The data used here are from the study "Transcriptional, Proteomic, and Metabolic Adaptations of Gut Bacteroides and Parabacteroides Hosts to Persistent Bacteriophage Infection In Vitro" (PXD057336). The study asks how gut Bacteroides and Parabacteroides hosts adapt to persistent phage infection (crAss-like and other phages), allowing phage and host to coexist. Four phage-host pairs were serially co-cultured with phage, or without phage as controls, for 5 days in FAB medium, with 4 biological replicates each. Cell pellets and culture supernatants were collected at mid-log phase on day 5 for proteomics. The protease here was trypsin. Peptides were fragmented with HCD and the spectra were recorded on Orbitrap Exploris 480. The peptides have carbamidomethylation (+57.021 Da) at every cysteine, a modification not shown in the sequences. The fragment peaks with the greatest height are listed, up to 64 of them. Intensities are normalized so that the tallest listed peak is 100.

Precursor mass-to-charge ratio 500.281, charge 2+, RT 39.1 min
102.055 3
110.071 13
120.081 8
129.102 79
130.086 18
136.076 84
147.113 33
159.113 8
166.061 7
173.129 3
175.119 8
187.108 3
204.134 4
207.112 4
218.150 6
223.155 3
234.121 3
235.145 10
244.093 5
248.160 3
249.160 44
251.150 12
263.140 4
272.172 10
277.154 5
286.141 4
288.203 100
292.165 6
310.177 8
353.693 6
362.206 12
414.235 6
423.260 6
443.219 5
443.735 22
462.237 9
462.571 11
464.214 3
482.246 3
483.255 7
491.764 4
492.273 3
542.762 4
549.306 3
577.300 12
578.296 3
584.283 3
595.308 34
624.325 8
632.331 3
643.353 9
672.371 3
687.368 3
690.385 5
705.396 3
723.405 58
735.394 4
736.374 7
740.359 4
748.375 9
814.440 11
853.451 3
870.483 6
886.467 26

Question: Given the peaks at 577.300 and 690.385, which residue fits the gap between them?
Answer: Observed difference: 113.085. Matching residue: leucine or isoleucine (L/I). Residue mass: 113.084.

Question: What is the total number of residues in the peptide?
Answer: It contains 8 residues.

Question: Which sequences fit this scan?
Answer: LYKGDIYK
Reliability: firm, 99%
Lower-ranked matches: none in contention

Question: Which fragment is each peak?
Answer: 147.113 [y1]; 310.177 [y2]; 423.260 [y3]; 595.308 [y5]; 723.405 [y6]; 362.206 [y6^2+]; 886.467 [y7]; 443.735 [y7^2+]; 277.154 [b2]; 577.300 [b5]; 690.385 [b6]; 853.451 [b7]; 129.102 [y1-H2O]; 130.086 [y1-NH3]; 292.165 [y2-H2O]; 705.396 [y6-H2O]; 353.693 [y6-NH3^2+]; 672.371 [b6-H2O]; 249.160 [a2]; 549.306 [a5]; 491.764 [precursor-NH3^2+]; 286.141 [internal GDI]; 414.235 [internal KGDI]; 464.214 [internal YKGD]; 136.076 [Imm-Y]